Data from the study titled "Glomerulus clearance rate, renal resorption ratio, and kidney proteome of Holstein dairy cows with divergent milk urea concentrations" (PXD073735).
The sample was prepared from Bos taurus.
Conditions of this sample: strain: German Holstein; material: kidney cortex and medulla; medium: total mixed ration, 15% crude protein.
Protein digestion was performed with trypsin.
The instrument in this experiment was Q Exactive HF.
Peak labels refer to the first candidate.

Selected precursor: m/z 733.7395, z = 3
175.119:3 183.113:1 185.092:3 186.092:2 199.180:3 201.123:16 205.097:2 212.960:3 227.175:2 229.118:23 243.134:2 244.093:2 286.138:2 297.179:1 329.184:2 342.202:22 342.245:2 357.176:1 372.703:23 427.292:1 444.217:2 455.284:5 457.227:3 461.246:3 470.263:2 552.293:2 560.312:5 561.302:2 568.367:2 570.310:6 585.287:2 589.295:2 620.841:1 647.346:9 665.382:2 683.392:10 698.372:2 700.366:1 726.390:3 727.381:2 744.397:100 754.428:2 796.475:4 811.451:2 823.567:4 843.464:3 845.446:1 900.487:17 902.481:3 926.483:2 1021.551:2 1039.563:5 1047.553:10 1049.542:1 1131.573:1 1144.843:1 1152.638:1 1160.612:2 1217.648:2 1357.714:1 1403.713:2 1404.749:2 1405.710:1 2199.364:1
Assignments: 175.12: y(1) +R | 461.25: y(4) +NTA | 560.31: y(5) +V | 647.35: y(6) +S | 744.40: y(7) +P | 372.70: y(7)^2 | 843.46: y(8) +V | 900.49: y(9) +G | 1047.55: y(10) +F | 1217.65: y(12) +GL | 1403.71: y(14) +AD | 229.12: b(2) +DL | 342.20: b(3) +L | 455.28: b(4) +L | 570.31: b(5) +D | 683.39: b(6) +L | 796.48: b(7) +I | 1039.56: b(10) +ADG | 1152.64: b(11) +L | 444.22: y(4)-NH3 | 726.39: y(7)-H2O | 727.38: y(7)-NH3 | 552.29: b(5)-H2O | 665.38: b(6)-H2O | 1021.55: b(10)-H2O | 201.12: a(2) | 427.29: a(4) | 185.09: internal PS | 199.18: internal LL-CO | 205.10: internal FG | 227.18: internal LL | 244.09: internal ADG | 286.14: internal DGL | 357.18: internal IADG
Likeliest peptide: DLLLDLIADGLFGVPSVNTAR (firm, 99%)
Modifications: none | Monoisotopic mass: 2198.1947 Da | Precursor mass error: +0.9 ppm | Matched intensity: 84% | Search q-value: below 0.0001 | Protein: Carboxylic ester hydrolase (BREH1, F6RL89) | Measured neutral mass: 2198.197 Da | Order taken from the database: D1-L2, A8-D9, N18-A20